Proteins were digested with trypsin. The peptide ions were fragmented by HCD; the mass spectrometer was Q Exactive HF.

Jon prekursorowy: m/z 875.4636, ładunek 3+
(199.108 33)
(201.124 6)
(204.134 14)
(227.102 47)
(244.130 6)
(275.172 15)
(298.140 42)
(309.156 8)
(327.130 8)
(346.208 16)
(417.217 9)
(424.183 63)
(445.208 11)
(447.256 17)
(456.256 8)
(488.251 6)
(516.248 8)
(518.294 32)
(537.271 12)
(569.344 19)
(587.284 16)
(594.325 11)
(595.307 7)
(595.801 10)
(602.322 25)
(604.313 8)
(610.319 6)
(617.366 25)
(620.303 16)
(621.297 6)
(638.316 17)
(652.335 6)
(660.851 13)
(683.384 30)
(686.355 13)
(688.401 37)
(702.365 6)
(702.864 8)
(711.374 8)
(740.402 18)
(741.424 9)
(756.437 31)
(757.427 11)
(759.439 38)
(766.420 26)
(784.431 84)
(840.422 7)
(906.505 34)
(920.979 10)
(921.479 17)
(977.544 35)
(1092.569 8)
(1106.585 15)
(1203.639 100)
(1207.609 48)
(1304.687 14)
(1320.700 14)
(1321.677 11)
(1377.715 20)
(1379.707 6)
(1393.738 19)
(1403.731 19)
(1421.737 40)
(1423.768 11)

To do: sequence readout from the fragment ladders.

The precursor at m/z 875.4636 with charge 3+ has a neutral mass of 2623.369 Da.

y ions in order from the C-terminus, measured from water plus a proton (19.018):
y2 204.134: +185.116 = maybe G + K; order not shown
y3 275.172: +71.038 = A
y4 346.208: +71.036 = A
y5 447.256: +101.048 = T
y6 518.294: +71.038 = A
y7 617.366: +99.072 = V
y8 688.401: +71.035 = A
y9 759.439: +71.038 = A
y10 906.505: +147.066 = F
y11 977.544: +71.039 = A
y12 1106.585: +129.041 = E
y13 1203.639: +97.054 = P
y14 1304.687: +101.048 = T
Intact peptide (MH+) less the final y ion: 1319.69 = residues left unassigned

Series: b; read from: N-terminus; start: a proton (1.007):
b 456.256: +455.249 = residues left unassigned
b 569.344: +113.088 = L/I
b 683.384: +114.040 = N
b 784.431: +101.047 = T
b 1207.609: +423.178 = residues left unassigned
b 1320.700: +113.091 = L/I
b 1421.737: +101.037 = T

That gives <gap 455.249>LNT<gap 423.178>LTPEAFAAVATAA<gap 185.116>; these steps do not settle the rest. Read L as L or I.

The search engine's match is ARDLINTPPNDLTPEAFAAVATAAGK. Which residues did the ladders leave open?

ARDL accounts for the 455.249 gap (calc. 455.249).
PPND accounts for the 423.178 gap (calc. 423.175).
GK accounts for the 185.116 gap (calc. 185.116).
The peptide's calculated mass is 2623.361 Da.

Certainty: 99%
Peaks accounted for: internal TP 199.108, y2 204.134, internal PE 227.102, internal ATA 244.130, y3 275.172, internal PEA 298.140, internal PPN 309.156, internal PND 327.130, y4 346.208, internal PPND 424.183, internal PEAF 445.208, y5 447.256, b4 456.256, internal PEAFA 516.248, y6 518.294, internal PPNDL 537.271, b5 569.344, internal PEAFAA 587.284, b11-H2O^2+ 595.307, b11-NH3^2+ 595.801, y13^2+ 602.322, b11^2+ 604.313, y7 617.366, internal PPNDLT 638.316, b12-NH3^2+ 652.335, b12^2+ 660.851, b6 683.384, y8 688.401, b13-H2O^2+ 702.365, b13-NH3^2+ 702.864, b13^2+ 711.374, y9-H2O 741.424, a7 756.437, y9 759.439, b7-H2O 766.420, b7 784.431, y10 906.505, y19^2+ 920.979, y19^2+ isotope 921.479, y11 977.544, y12 1106.585, y13 1203.639, b11 1207.609, y14 1304.687, b12 1320.700, a13 1393.738, b13-H2O 1403.731, b13 1421.737